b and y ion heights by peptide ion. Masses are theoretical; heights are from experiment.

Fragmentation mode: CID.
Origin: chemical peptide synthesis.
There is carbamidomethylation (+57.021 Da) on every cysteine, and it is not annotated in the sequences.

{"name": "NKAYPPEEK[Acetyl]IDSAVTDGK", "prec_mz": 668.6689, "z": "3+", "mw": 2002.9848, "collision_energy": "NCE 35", "mz": [243.145, 295.661, 319.161, 420.209, 453.232, 477.246, 519.277, 538.285, 550.275, 574.298, 590.314, 602.806, 606.817, 677.346, 707.846, 715.854, 743.365, 764.380, 792.373, 792.899, 800.394, 843.423, 845.912, 881.431, 900.936, 905.457, 929.436, 1075.563, 1099.542], "intensity": [1, 1, 2, 6, 2, 46, 6, 5, 14, 3, 5, 6, 13, 4, 4, 2, 9, 100, 27, 16, 4, 7, 2, 5, 2, 10, 2, 1, 2], "ion": ["b2", "y6^2", "y3", "y4", "y9^2", "b4", "y5", "y10^2", "b9^2", "b5", "y6", "y11^2", "b10^2", "y7", "b12^2", "y13^2", "b13^2", "y14^2", "y8", "b14^2", "b7", "b15^2", "y15^2", "y16^2", "b16^2", "y9", "b8", "y10", "b9"]}

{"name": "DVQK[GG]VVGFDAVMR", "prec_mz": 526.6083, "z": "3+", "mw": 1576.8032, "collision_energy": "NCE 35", "mz": [175.119, 215.103, 296.150, 306.159, 342.687, 343.161, 369.684, 392.222, 398.195, 405.228, 420.732, 447.729, 476.265, 494.267, 497.263, 551.780, 585.299, 587.299, 591.292, 618.332, 636.833, 682.361, 684.367, 702.353, 731.895, 738.360, 783.436, 795.382, 840.457, 894.450, 987.526, 1173.590], "intensity": [5, 23, 2, 21, 21, 17, 40, 31, 26, 34, 21, 54, 37, 21, 27, 13, 12, 27, 52, 69, 17, 100, 50, 8, 1, 26, 25, 63, 11, 8, 2, 2], "ion": ["y1", "b2", "y5^2", "y2", "b5^2", "b3", "y6^2", "b6^2", "y7^2", "y3", "b7^2", "y8^2", "y4", "b8^2", "y9^2", "b9^2", "b4", "b10^2", "y5", "y10^2", "b11^2", "y11^2", "b5", "b12^2", "y12^2", "y6", "b6", "y7", "b7", "y8", "b8", "b10"]}

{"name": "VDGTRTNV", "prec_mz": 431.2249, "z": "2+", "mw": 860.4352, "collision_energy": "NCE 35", "mz": [215.103, 232.129, 272.124, 315.664, 324.177, 333.177, 373.172, 381.691, 489.278, 529.273, 590.326, 630.321, 647.347, 744.363, 762.374], "intensity": [50, 3, 4, 3, 3, 6, 43, 21, 12, 7, 8, 8, 100, 16, 24], "ion": ["b2", "y2", "b3", "b6^2", "y6^2", "y3", "b4", "y7^2", "y4", "b5", "y5", "b6", "y6", "b7", "y7"]}

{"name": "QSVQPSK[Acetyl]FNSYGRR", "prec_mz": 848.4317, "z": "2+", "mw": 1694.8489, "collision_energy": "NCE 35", "mz": [315.166, 331.220, 388.242, 399.211, 443.225, 450.228, 472.745, 529.767, 535.281, 540.278, 551.305, 573.283, 578.797, 627.310, 638.337, 683.325, 691.352, 740.886, 752.380, 761.376, 784.402, 797.415, 899.448, 944.484, 1058.526, 1069.554, 1145.559, 1156.586, 1253.639, 1308.622, 1365.643, 1381.697, 1521.745], "intensity": [11, 2, 5, 1, 9, 3, 1, 3, 7, 2, 7, 2, 11, 100, 8, 16, 20, 36, 24, 38, 93, 5, 7, 4, 3, 3, 2, 4, 29, 2, 10, 3, 42], "ion": ["b3", "y2", "y3", "b7^2", "b4", "y7^2", "b8^2", "b9^2", "y8^2", "b5", "y4", "b10^2", "y9^2", "b6", "y5", "b12^2", "y11^2", "y12^2", "y6", "b13^2", "y13^2", "b7", "y7", "b8", "b9", "y8", "b10", "y9", "y10", "b11", "b12", "y11", "b13"]}